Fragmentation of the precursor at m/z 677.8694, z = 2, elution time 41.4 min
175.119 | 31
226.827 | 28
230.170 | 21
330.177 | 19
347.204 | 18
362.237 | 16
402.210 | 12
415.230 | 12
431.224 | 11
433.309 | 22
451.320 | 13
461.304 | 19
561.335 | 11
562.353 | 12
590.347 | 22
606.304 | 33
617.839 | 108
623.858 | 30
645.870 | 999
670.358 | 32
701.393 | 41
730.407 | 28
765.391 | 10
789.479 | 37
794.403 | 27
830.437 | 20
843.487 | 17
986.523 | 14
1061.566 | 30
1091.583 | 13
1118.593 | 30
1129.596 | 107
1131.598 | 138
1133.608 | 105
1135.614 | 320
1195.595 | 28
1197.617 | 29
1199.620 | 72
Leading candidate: [TMTpro]-GVEGM[Oxidation]ITTAR, high
Molecular formula: C50[13C]7H100N14[15N]2O19S
Explained intensity: 52%
Backbone bonds with an ion: 6 of 9
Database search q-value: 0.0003
Fragment annotation:
175.119 | 31 = y(1)
226.827 | 28 = none
230.170 | 21 = none
330.177 | 19 = y(3)-NH3
347.204 | 18 = y(3)
362.237 | 16 = b(1)
402.210 | 12 = none
415.230 | 12 = none
431.224 | 11 = y(4)-NH3
433.309 | 22 = a(2)
451.320 | 13 = none
461.304 | 19 = b(2)
561.335 | 11 = y(5)
562.353 | 12 = a(3)
590.347 | 22 = b(3)
606.304 | 33 = none
617.839 | 108 = none
623.858 | 30 = none
645.870 | 999 = precursor-CH4SO²⁺
670.358 | 32 = none
701.393 | 41 = y(7)-CH4SO
730.407 | 28 = b(5)-CH4SO
765.391 | 10 = y(7)
789.479 | 37 = none
794.403 | 27 = b(5)
830.437 | 20 = y(8)-CH4SO
843.487 | 17 = b(6)-CH4SO
986.523 | 14 = none
1061.566 | 30 = none
1091.583 | 13 = none
1118.593 | 30 = none
1129.596 | 107 = none
1131.598 | 138 = none
1133.608 | 105 = none
1135.614 | 320 = none
1195.595 | 28 = none
1197.617 | 29 = none
1199.620 | 72 = none

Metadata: Protease: trypsin. Measured on Orbitrap Fusion Lumos.